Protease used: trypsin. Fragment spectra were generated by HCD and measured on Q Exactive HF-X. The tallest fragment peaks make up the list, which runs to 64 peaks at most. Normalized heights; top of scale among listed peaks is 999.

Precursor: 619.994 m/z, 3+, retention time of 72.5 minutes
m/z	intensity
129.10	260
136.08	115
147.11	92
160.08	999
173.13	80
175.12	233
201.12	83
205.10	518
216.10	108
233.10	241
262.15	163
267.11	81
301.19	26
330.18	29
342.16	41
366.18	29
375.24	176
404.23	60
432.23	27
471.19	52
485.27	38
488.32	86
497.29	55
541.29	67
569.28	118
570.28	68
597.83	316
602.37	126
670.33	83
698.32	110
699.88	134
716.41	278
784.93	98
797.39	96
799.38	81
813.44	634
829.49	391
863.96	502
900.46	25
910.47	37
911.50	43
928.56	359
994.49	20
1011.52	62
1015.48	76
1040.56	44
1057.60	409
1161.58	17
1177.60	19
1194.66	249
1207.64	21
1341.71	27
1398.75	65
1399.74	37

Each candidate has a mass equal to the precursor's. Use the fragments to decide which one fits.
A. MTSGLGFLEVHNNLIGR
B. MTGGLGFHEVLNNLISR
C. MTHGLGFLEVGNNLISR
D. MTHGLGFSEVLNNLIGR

The answer is B. b and y ions with a match: 4 for A, 16 for B, 9 for C and 5 for D.

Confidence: 99%
Fragment matches: 173.13 -> internal-IS-CO | 175.12 -> y1 | 201.12 -> internal-IS | 205.10 -> a2 | 216.10 -> internal-TGG | 233.10 -> b2 | 262.15 -> y2 | 267.11 -> internal-HE | 342.16 -> internal-GFH | 366.18 -> internal-HEV | 375.24 -> y3 | 488.32 -> y4 | 597.83 -> y10^2 | 699.88 -> y12^2 | 716.41 -> y6 | 784.93 -> y14^2 | 813.44 -> y15^2 | 829.49 -> y7 | 863.96 -> y16^2 | 928.56 -> y8 | 1057.60 -> y9 | 1194.66 -> y10 | 1398.75 -> y12